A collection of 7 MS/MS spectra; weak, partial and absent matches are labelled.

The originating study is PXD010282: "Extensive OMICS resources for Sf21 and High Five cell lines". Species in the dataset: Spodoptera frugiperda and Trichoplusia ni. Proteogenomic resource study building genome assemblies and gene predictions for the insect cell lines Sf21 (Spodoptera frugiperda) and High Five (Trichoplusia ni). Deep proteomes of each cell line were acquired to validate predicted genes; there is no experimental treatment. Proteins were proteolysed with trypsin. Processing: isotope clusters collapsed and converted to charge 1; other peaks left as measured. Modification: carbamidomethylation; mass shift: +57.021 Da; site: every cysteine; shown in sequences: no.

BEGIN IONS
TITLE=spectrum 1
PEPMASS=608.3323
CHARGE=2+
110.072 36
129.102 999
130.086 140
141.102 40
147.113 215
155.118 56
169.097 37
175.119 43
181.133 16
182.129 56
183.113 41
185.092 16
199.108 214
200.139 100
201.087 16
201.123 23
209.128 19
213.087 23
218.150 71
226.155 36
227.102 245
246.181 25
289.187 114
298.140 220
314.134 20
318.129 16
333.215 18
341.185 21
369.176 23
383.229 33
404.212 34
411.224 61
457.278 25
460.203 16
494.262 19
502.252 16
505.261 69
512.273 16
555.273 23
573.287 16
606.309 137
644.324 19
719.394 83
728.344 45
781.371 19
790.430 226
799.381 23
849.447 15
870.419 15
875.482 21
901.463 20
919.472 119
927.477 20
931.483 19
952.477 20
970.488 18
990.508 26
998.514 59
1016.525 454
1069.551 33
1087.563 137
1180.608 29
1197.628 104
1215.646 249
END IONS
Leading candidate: KAPEALTTDAAK
Match confidence: 0.90
PTMs: none; Calculated mass: 1214.6507 Da; Order not fixed by the main ion series: none
Fragment annotation:
* 129.102 = y1-18
* 130.086 = y1-17
* 141.102 = internal AP-28
* 147.113 = y1
* 169.097 = internal AP
* 182.129 = b2-18
* 183.113 = b2-17
* 199.108 = internal PE-28
* 200.139 = b2
* 201.087 = internal EA
* 201.123 = y2-17
* 218.150 = y2
* 227.102 = internal PE
* 289.187 = y3
* 298.140 = internal APE
* 318.129 = internal TTD
* 369.176 = internal APEA
* 404.212 = y4
* 411.224 = internal PEAL
* 505.261 = y5
* 512.273 = internal PEALT
* 606.309 = y6
* 719.394 = y7
* 790.430 = y8
* 901.463 = y9-18
* 919.472 = y9
* 927.477 = b9
* 998.514 = b10
* 1016.525 = y10
* 1069.551 = b11
* 1087.563 = y11

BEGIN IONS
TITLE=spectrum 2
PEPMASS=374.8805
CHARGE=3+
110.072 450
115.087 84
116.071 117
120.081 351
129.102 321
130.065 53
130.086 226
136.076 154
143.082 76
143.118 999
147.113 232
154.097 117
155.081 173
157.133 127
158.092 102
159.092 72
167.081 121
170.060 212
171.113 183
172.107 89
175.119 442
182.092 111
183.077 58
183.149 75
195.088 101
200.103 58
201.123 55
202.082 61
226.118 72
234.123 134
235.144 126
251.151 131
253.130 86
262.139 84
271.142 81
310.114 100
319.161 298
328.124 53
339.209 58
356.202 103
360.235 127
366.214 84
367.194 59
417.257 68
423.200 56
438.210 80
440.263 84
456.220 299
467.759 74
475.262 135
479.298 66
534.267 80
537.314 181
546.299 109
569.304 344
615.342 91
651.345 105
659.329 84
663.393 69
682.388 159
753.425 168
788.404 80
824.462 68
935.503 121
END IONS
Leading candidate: AVQAAILHGDK
Match confidence: 0.99
PTMs: none; Calculated mass: 1121.6193 Da; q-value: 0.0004; Termini: one end was not made by the enzyme; Order not fixed by the main ion series: A1-V2
Fragment annotation:
* 110.072 = Imm-H
* 115.087 = internal AA-28
* 129.102 = y1-18
* 130.086 = y1-17
* 143.082 = internal AA
* 143.118 = a2
* 147.113 = y1
* 171.113 = b2
* 172.107 = internal QA-28
* 195.088 = internal HG
* 200.103 = internal QA
* 251.151 = internal LH
* 262.139 = y2
* 271.142 = internal QAA
* 310.114 = internal HGD
* 319.161 = y3
* 423.200 = internal LHGD
* 438.210 = y4-18
* 456.220 = y4
* 467.759 = y9-18^2+
* 569.304 = y5
* 682.388 = y6
* 753.425 = y7
* 824.462 = y8
* 935.503 = y9-17

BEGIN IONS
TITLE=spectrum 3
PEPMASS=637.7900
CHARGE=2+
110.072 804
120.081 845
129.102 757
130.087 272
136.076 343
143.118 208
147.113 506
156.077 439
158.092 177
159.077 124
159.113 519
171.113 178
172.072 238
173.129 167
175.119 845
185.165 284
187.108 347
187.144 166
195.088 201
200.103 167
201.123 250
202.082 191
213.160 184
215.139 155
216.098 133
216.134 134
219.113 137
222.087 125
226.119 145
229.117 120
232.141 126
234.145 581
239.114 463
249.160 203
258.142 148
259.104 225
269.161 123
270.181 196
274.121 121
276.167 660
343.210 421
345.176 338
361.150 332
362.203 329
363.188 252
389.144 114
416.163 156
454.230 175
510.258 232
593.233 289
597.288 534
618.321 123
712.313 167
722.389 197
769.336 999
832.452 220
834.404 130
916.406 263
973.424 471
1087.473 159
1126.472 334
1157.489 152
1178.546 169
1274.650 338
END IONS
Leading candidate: VSNGFGDSFESK via the M+1 peak
Match confidence: 0.99
PTMs: none; Calculated mass: 1272.5622 Da; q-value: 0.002; Order not fixed by the main ion series: V1-S2
Fragment annotation:
* 120.081 = Imm-F
* 129.102 = y1-18
* 130.087 = y1-17
* 147.113 = y1
* 159.113 = a2
* 187.108 = b2
* 216.134 = y2-18
* 234.145 = y2
* 259.104 = internal SNG
* 345.176 = y3-18
* 363.188 = y3
* 510.258 = y4
* 597.288 = y5
* 712.313 = y6
* 769.336 = y7
* 916.406 = y8
* 973.424 = y9
* 1087.473 = y10
* 1157.489 = y11-17

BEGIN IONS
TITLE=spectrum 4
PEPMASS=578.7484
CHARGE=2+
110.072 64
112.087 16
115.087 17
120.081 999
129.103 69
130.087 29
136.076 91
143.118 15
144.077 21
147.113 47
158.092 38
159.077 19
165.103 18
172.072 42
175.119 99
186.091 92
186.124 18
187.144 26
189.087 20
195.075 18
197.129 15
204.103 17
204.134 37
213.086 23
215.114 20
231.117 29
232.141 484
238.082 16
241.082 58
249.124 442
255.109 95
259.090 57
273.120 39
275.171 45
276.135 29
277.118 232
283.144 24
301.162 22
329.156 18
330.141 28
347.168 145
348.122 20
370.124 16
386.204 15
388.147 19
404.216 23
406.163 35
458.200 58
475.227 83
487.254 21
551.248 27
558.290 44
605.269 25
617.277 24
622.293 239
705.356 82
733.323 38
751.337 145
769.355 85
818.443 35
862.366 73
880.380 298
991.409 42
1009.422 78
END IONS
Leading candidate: FEEEFQN[Deamidated]GR
Match confidence: 0.99
PTMs: deamidation on N7; Calculated mass: 1155.4833 Da; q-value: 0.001; Order not fixed by the main ion series: none
Fragment annotation:
* 112.087 = Imm-R-17
* 120.081 = Imm-F
* 158.092 = y1-17
* 175.119 = y1
* 215.114 = y2-17
* 232.141 = y2
* 241.082 = internal EE-18
* 249.124 = a2
* 259.090 = internal EE
* 276.135 = internal FQ
* 277.118 = b2
* 329.156 = y3-18
* 330.141 = y3-17
* 347.168 = y3
* 388.147 = b3-18
* 406.163 = b3
* 458.200 = y4-17
* 475.227 = y4
* 605.269 = y5-17
* 622.293 = y5
* 733.323 = y6-18
* 751.337 = y6
* 862.366 = y7-18
* 880.380 = y7
* 991.409 = y8-18
* 1009.422 = y8

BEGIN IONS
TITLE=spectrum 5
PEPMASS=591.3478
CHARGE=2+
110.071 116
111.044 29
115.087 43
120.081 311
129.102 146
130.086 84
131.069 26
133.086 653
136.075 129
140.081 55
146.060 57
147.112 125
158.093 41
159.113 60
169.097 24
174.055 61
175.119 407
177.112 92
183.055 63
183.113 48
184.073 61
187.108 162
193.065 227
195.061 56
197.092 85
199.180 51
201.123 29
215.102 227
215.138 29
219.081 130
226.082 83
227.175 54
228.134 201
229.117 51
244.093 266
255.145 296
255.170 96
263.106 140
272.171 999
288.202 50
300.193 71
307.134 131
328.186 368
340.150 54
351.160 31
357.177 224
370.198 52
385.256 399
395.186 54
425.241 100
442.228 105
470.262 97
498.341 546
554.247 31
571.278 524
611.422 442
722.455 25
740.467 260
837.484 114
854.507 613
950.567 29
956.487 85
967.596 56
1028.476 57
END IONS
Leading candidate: [Formyl]-SVLNEILIPR
Match confidence: 0.90
PTMs: formylation on the N-terminus; Calculated mass: 1180.6816 Da; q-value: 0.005; Order not fixed by the main ion series: S1-V2
Fragment annotation:
* 158.093 = y1-17
* 175.119 = y1
* 187.108 = a2
* 197.092 = b2-18
* 199.180 = internal IL-28
* 215.102 = b2
* 226.082 = internal NE-18
* 227.175 = internal IL
* 228.134 = internal LN
* 244.093 = internal NE
* 255.145 = y2-17
* 272.171 = y2
* 300.193 = a3
* 328.186 = b3
* 357.177 = internal LNE
* 385.256 = y3
* 442.228 = b4
* 470.262 = internal LNEI
* 498.341 = y4
* 554.247 = b5-17
* 571.278 = b5
* 611.422 = y5
* 722.455 = y6-18
* 740.467 = y6
* 837.484 = y7-17
* 854.507 = y7
* 950.567 = y8-17
* 967.596 = y8

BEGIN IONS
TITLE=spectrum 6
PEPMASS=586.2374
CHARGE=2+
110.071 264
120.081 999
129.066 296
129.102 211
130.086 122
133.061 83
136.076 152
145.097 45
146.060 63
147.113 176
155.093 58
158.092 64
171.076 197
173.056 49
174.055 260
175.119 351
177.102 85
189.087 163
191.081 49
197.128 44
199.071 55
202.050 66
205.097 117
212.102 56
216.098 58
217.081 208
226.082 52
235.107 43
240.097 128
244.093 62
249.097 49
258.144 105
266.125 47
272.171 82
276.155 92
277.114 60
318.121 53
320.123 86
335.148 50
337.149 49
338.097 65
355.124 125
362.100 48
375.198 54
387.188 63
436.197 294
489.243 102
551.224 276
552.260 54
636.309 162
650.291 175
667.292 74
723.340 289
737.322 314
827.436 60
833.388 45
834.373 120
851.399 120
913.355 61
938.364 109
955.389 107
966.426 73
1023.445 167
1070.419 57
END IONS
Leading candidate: EQDMDFEEK via the M+1 peak
Match confidence: 0.99
PTMs: none; Calculated mass: 1169.4547 Da; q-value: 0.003; Order not fixed by the main ion series: E1-Q2, D3-M4, F6-E7
Fragment annotation:
* 120.081 = Imm-F
* 129.102 = y1-18
* 130.086 = y1-17
* 147.113 = y1
* 240.097 = b2-18
* 258.144 = y2-18
* 276.155 = y2
* 355.124 = b3-18
* 362.100 = internal DMD
* 387.188 = y3-18
* 552.260 = y4
* 667.292 = y5
* 913.355 = y7

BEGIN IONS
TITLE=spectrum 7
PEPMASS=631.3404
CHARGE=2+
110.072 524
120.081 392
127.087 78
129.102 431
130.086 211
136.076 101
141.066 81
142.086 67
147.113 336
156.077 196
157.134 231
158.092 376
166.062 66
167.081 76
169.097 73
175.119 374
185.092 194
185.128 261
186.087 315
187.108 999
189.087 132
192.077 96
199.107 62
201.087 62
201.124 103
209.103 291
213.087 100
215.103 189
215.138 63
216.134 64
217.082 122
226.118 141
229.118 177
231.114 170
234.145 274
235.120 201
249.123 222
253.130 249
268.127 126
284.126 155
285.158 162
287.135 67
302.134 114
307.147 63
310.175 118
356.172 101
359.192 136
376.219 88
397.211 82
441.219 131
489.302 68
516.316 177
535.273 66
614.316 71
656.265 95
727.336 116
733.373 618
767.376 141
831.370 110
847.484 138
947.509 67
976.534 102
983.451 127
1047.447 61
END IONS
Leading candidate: LAETLPTSTAEK via the M+1 peak
Match confidence: 0.80
Fragment annotation:
* 129.102 = y1-18
* 130.086 = y1-17
* 147.113 = y1
* 157.134 = a2
* 185.128 = b2
* 397.211 = b4-18
* 535.273 = y5
* 733.373 = y7
* 947.509 = y9